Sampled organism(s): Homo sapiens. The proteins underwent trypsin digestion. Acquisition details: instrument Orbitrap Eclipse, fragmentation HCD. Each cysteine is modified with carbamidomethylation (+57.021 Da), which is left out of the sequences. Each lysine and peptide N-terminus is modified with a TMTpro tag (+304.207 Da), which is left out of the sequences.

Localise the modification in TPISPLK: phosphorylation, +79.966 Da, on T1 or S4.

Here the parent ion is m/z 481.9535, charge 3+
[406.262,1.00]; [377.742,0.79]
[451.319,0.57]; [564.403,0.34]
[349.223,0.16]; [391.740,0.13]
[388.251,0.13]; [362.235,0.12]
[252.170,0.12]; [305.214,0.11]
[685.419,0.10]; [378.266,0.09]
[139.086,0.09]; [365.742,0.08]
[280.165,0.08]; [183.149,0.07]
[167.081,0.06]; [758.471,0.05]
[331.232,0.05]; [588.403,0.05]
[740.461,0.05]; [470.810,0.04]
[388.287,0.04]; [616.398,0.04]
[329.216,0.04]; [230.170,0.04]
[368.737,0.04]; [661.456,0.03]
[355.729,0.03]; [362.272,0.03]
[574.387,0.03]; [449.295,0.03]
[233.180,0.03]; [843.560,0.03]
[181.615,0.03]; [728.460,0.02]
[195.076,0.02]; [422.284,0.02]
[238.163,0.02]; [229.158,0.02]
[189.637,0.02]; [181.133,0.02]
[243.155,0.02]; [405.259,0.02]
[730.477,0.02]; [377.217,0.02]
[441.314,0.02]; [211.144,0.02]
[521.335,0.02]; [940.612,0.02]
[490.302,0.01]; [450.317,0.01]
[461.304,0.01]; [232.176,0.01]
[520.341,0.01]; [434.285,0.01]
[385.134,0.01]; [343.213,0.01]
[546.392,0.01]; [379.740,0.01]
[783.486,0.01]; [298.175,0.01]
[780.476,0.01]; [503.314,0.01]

The modification is placed on S4, which gives TPIS(ph)PLK. Take b1 at 406.262, b2 at 503.314 and b3 at 616.398: this evidence fits S4 and not T1.

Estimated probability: 0.95
Ion assignments: int(PI-CO) (183.149), int(PI) (211.144), tag ion (305.214), y3²⁺ (331.232), y4-H3PO4²⁺ (365.742), a1 (378.266), b1 (406.262), y5-H3PO4²⁺ (422.284), precursor-H3PO4³⁺ (449.295), y1 (451.319), y6-H3PO4²⁺ (470.810), b2 (503.314), y2-H2O (546.392), y2 (564.403), a3 (588.403), b3 (616.398), y3 (661.456), b4-H3PO4 (685.419), y4-H3PO4 (730.477), y5-H3PO4 (843.560), y6-H3PO4 (940.612)